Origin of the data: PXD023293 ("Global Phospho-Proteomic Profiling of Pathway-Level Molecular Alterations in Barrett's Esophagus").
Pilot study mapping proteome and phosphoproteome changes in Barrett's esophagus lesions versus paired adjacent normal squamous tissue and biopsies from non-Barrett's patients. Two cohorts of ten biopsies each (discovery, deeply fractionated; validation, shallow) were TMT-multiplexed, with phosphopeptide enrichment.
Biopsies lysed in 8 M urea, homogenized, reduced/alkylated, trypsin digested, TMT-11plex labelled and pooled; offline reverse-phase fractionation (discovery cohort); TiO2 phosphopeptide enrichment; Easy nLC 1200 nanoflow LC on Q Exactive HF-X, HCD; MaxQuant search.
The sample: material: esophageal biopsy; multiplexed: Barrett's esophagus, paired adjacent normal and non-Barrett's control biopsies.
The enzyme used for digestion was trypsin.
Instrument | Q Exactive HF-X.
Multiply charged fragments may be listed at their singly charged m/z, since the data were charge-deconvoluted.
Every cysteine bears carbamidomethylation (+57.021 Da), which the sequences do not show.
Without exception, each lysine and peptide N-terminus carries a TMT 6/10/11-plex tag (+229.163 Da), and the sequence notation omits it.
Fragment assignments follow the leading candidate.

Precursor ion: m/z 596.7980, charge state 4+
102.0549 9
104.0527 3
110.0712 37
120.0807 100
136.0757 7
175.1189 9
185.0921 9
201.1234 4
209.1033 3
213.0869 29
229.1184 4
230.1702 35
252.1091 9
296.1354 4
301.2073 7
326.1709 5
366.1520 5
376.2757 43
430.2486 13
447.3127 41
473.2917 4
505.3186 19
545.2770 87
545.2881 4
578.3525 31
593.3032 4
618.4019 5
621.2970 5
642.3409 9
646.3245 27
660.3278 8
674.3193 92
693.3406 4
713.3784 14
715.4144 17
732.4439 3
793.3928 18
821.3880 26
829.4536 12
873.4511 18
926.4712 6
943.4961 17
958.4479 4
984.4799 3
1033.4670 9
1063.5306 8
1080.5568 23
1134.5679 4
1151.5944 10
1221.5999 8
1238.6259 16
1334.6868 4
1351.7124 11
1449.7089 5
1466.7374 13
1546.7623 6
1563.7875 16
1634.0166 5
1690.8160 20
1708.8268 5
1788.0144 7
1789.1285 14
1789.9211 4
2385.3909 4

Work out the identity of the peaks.
376.28 y1
447.31 y2
578.35 y3
715.41 y4
829.45 y5
943.50 y6
1080.56 y7
1151.59 y8
1238.63 y9
1351.71 y10
1466.74 y11
1563.79 y12
301.21 b1
430.25 b2
545.28 b3
674.32 b4
821.39 b5
1033.47 b7
926.47 y6-NH3
1063.53 y7-NH3
1134.57 y8-NH3
1221.60 y9-NH3
1334.69 y10-NH3
1449.71 y11-NH3
1546.76 y12-NH3
646.32 a4
793.39 a5
185.09 int(PD-CO)
201.12 int(LS)
209.10 int(AH)
213.09 int(PD)
229.12 int(DL)
252.11 int(HN)
296.14 int(SAH)
326.17 int(PDL)
366.15 int(HNN)
621.30 int(PDLSAH)
102.05 immonium E
104.05 immonium M
110.07 immonium H
120.08 immonium F
230.17 tag ion

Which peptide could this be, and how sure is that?
AEDEFPDLSAHNNHMAK
Assignment confidence: very strong

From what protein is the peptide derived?
Creatine kinase B-type (CKB, P12277), residues 16 to 32.